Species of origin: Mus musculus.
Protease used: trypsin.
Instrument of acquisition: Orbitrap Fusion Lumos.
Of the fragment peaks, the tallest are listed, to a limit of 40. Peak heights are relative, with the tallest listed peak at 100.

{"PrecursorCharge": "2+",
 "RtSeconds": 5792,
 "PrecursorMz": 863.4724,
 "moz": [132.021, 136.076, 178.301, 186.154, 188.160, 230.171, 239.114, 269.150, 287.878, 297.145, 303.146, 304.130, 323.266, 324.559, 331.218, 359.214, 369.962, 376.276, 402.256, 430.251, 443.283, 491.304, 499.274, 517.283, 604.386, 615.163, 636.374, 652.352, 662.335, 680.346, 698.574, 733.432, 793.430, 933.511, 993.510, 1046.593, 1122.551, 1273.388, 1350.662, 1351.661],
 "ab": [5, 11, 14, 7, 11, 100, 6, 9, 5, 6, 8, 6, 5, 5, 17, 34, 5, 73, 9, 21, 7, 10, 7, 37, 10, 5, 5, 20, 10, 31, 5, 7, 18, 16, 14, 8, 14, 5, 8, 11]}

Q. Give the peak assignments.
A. y1 (376.276); y2 (491.304); y3 (604.386); y4 (733.432); y6 (933.511); y7 (1046.593); b1 (359.214); b2 (430.251); b3 (517.283); b4 (680.346); b5 (793.430); b7 (993.510); b8 (1122.551); b10 (1350.662); b3-H2O (499.274); b4-H2O (662.335); a1 (331.218); a2 (402.256); a4 (652.352); immonium Y (136.076); whole tag (230.171); b10 iso1 (1351.661)

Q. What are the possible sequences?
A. (tmt)-EASYIAEELDK(tmt)
ID confidence: almost certain
Close rivals: none found

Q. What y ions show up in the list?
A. y1, y2, y3, y4, y6 and y7.

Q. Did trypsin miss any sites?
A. No missed sites.

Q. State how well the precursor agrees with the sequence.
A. A theoretical m/z of 863.4692 puts the error at +3.7 ppm.

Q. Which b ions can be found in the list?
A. b1, b2, b3, b4, b5, b7, b8 and b10.